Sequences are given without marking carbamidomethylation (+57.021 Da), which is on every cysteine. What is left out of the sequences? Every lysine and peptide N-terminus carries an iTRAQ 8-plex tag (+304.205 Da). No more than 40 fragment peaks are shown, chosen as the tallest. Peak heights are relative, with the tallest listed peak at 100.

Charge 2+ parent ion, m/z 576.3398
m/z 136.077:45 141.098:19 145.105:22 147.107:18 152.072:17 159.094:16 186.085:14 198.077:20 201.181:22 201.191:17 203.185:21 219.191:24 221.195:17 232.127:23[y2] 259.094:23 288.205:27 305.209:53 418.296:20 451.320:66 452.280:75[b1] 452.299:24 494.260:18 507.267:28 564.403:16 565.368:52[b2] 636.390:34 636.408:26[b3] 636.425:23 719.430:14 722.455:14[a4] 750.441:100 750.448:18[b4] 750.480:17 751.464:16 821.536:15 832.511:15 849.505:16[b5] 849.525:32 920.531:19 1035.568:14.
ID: FLANVANV (confidence 0.98)
Error: -0.2 ppm
Share of listed intensity explained: 21%
Order not fixed by the main ion series: N7-V8

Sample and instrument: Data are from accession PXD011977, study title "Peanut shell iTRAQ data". Source organism: Arachis hypogaea. Sample details: run type: fraction series; material: shell; extract: high-pH reversed-phase peptide fraction; itraq channels: mixed treatment conditions. Enzyme: trypsin. Which instrument? TripleTOF 5600.